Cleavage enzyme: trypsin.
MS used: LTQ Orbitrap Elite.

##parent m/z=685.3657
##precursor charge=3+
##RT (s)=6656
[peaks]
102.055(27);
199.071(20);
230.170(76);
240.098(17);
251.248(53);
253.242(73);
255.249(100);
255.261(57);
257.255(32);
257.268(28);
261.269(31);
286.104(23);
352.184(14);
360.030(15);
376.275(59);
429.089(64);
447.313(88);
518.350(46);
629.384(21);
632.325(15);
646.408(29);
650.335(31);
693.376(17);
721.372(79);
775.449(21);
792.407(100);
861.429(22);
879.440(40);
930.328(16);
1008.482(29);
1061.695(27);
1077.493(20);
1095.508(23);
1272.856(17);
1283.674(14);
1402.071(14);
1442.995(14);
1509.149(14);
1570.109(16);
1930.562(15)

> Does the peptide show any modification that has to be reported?
Reportable modification: yes; a TMT 6/10/11-plex tag on the N-terminus and a TMT 6/10/11-plex tag on K16.

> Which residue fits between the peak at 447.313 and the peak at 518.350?
A gap of 71.037 fits alanine (A), residue mass 71.037.

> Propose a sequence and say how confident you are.
[TMT6plex]-FEGSAASESALEQAAK[TMT6plex] (confidence 99%)

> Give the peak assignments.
{"b6": 792.41, "y2": 447.31, "b5": 721.37, "intact tag": 230.17, "y1": 376.28, "y3": 518.35, "b7": 879.44, "b4": 650.34, "b8": 1008.48, "y4": 646.41, "imm E": 102.06, "b9": 1095.51, "b7-H2O": 861.43, "y4-NH3": 629.38, "y5": 775.45, "a5": 693.38, "b4-H2O": 632.33}

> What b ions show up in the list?
b4, b5, b6, b7, b8 and b9.